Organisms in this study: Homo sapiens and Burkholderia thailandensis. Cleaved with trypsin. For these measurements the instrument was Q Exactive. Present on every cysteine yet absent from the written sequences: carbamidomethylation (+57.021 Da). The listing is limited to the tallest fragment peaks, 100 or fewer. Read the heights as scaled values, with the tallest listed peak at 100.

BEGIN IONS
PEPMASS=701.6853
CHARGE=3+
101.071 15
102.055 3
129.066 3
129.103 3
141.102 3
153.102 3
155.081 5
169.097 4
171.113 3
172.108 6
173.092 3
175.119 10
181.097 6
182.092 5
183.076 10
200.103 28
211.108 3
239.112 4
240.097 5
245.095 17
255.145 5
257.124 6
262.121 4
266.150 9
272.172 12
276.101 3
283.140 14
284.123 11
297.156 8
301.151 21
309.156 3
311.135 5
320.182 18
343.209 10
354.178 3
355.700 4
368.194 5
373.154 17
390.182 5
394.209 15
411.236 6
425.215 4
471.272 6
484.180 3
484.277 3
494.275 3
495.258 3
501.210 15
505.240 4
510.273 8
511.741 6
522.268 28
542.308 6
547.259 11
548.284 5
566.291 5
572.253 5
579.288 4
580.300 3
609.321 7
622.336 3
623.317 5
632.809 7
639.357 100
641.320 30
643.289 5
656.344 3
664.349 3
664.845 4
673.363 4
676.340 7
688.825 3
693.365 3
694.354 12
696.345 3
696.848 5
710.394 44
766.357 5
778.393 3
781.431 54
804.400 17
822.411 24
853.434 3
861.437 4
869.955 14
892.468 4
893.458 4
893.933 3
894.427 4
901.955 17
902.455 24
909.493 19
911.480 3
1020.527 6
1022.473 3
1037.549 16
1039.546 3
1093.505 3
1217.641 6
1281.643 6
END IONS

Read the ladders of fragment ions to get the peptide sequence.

Given a precursor m/z of 701.6853 and a charge of 3+, the neutral mass equals 2102.034 Da.

Stepping through the y ions from the C-terminus, beginning from water plus a proton (19.018):
y1 175.119: +156.101 = R
y2 272.172: +97.053 = P
y3 343.209: +71.037 = A
y4 471.272: +128.063 = Q
y5 542.308: +71.036 = A
y6 639.357: +97.049 = P
y7 710.394: +71.037 = A
y8 781.431: +71.037 = A
y9 909.493: +128.062 = Q
y10 1037.549: +128.056 = Q
y12 1281.643: +244.094 = a gap that fits M(+15.99) + P (order open)
What is left from the last y ion to MH+: 821.40 = an unread stretch

b series, N-terminal residue first, counted from a proton (1.007):
b2 200.103: +199.096 = a gap that fits A + Q (order open)
b3 301.151: +101.048 = T
b5 495.258: +194.107 = maybe P + P
b6 566.291: +71.033 = A
b7 694.354: +128.063 = Q
b8 822.411: +128.057 = Q

These singly charged ions give only part of the sequence: (199.096 Da)T(194.107 Da)AQQ(244.094 Da)QQAAPAQAPR.

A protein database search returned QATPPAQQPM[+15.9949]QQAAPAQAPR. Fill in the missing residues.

199.096 = QA (calculated 199.096)
194.107 = PP (calculated 194.106)
244.094 = PM[+15.9949] (calculated 244.088)
Peptide mass: 2102.033 Da (calculated).

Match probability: 99%
Peak labels: 639.357 = y6+, 781.431 = y8+, 710.394 = y7+, 641.320 = y12++, 522.268 = internal-PPAQQ, 200.103 = b2+, 902.455 = y17++ M+1, 822.411 = b8+, 301.151 = b3+, 909.493 = y9+, 320.182 = y6++, 373.154 = internal-QPM[+15.9949], 245.095 = internal-PM[+15.9949], 901.955 = y17++, 804.400 = b8-H2O+, 1037.549 = y10+, 101.071 = a1+, 394.209 = internal-PPAQ, 501.210 = internal-QQPM[+15.9949], 869.955 = y17-CH4SO++, 283.140 = b3-H2O+, 694.354 = b7+, 272.172 = y2+, 284.123 = b3-NH3+, 175.119 = y1+, 343.209 = y3+, 183.076 = b2-NH3+, 266.150 = internal-PPA, 297.156 = internal-PAQ, 609.321 = y12-CH4SO++, 676.340 = b7-H2O+, 632.809 = y12-NH3++, 542.308 = y5+, 1281.643 = y12+, 172.108 = y3++, 471.272 = y4+, 257.124 = internal-QQ, 1020.527 = y10-NH3+, 1217.641 = y12-CH4SO+, 182.092 = b2-H2O+, 572.253 = internal-PM[+15.9949]QQA, 566.291 = b6+, 255.145 = y2-NH3+, 548.284 = b6-H2O+, 155.081 = internal-AT-H2O, 368.194 = internal-QAAP, 643.289 = internal-PM[+15.9949]QQAA, 169.097 = internal-PA, 425.215 = internal-PAQQ, 355.700 = y7++, 892.468 = y9-NH3+, 276.101 = internal-M[+15.9949]Q, 622.336 = y6-NH3+, 853.434 = y16++, 495.258 = b5+, 354.178 = internal-QQP, 693.365 = y7-NH3+, 173.092 = internal-AT, 141.102 = internal-PA-CO